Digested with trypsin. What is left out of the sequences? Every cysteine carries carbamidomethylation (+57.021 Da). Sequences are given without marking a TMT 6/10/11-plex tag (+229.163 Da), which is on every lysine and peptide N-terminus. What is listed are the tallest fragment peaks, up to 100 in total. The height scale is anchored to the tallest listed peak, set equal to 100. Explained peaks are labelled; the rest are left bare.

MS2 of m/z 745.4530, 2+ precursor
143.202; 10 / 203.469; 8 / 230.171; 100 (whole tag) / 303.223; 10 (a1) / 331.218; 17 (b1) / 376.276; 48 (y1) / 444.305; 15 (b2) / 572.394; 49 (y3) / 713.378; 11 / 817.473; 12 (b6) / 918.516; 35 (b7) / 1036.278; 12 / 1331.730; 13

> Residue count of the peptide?
Its length is 10 residues.

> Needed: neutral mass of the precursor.
Neutral mass = 2 × (m/z − 1.00728) = 1488.891 Da.

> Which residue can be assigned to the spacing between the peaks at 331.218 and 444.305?
Taking the difference yields 113.087, in agreement with leucine or isoleucine (L/I), residue mass 113.084.

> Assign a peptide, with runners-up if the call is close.
TIQSSATPVK
Confidence: very high, 99%
Lower-ranked matches: n/a